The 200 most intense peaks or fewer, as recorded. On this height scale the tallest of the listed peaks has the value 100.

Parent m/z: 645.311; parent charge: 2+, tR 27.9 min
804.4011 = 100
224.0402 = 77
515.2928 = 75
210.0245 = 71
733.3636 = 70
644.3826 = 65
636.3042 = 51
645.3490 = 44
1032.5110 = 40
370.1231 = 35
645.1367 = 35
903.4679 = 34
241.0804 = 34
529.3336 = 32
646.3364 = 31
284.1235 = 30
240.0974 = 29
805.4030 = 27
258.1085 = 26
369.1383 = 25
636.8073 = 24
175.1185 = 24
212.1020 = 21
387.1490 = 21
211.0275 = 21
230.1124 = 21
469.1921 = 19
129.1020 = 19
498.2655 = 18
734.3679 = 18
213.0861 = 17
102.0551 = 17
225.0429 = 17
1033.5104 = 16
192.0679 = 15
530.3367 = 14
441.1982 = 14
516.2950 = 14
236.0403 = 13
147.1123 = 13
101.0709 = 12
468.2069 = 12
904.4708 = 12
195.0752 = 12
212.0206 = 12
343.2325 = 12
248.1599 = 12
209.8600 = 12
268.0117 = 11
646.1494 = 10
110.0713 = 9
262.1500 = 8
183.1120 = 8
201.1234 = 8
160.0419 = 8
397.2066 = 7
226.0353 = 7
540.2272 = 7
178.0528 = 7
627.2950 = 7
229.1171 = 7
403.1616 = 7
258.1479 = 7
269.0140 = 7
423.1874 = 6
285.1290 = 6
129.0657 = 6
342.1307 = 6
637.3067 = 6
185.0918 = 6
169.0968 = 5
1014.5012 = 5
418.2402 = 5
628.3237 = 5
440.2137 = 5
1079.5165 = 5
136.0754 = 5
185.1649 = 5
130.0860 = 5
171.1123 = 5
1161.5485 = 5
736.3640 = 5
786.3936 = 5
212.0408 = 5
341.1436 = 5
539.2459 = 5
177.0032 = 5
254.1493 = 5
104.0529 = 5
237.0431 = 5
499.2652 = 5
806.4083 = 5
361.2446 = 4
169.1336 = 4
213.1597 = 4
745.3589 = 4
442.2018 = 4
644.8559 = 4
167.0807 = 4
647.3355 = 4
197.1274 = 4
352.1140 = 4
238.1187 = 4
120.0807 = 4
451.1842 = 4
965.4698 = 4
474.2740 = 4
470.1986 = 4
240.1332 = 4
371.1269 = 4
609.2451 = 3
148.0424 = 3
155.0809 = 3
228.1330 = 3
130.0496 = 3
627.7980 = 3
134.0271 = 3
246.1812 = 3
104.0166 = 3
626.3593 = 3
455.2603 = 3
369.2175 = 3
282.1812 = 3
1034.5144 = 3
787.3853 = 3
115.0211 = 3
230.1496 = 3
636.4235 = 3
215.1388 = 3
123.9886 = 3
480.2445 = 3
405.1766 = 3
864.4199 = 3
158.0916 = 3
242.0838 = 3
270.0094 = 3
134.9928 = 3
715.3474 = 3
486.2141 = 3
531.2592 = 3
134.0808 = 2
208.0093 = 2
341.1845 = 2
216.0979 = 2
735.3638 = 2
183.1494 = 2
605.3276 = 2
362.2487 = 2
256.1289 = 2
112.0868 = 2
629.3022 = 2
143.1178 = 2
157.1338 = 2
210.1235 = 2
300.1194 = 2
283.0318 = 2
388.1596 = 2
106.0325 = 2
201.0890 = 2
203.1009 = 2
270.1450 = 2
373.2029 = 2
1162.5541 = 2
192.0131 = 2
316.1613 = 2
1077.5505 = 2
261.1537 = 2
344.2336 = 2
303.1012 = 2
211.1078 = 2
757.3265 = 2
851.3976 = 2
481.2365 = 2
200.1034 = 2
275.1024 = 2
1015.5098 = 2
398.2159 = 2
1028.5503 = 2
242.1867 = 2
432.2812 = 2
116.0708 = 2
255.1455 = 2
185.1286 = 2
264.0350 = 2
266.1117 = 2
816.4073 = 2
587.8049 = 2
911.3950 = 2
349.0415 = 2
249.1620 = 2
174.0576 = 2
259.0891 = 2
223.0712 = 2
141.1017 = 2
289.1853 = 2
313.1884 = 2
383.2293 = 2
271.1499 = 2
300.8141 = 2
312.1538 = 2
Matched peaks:
y1 +R 175.1185
y2 +S 262.1500
y4 +GV 418.2402
y5 +P 515.2928
y7 +SM 733.3636
y8 +A 804.4011
y9 +V 903.4679
y10 +E 1032.5110
y11 +E 1161.5485
b2 +QE 258.1085
b3 +E 387.1490
b4 +V 486.2141
y1-NH3 158.0916
y5-NH3 498.2655
y6-H2O 628.3237
y6-NH3 629.3022
y7-H2O 715.3474
y8-H2O 786.3936
y10-H2O 1014.5012
b2-H2O 240.0974
b2-NH3 241.0804
b3-H2O 369.1383
b3-NH3 370.1231
b4-H2O 468.2069
b4-NH3 469.1921
b5-H2O 539.2459
b5-NH3 540.2272
b9-H2O 911.3950
a1 101.0709
a2 230.1124
prec-H2O^2 636.3042
int(VA-CO) 143.1178
int(PG) 155.0809
int(VA) 171.1123
int(EV-CO) 201.1234
int(EV-H2O) 211.1078
int(EV) 229.1171
int(PGV) 254.1493
E immonium 102.0551
M immonium 104.0529
R-NH3 immonium 112.0868
b2-NH3 13C 242.0838
b3-NH3 13C 371.1269
b4-NH3 13C 470.1986
y5-NH3 13C 499.2652
y5 13C 516.2950
prec-H2O^2 13C 636.8073
prec-H2O^2 13C2 637.3067
y7 13C 734.3679
y8 13C 805.4030
y8 13C2 806.4083
y9 13C 904.4708
y10-H2O 13C 1015.5098
y10 13C 1033.5104
y10 13C2 1034.5144
y11 13C 1162.5541
Shortlist:
1. QEEVASMPGVSR: very strong, 99%
Theoretical neutral mass: 1288.6082 Da | Cleavages seen: 9 of 11 | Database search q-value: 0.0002 | Order taken from the database: S6-M7, G9-V10

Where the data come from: Cleaved with trypsin. Acquired on Q Exactive HF.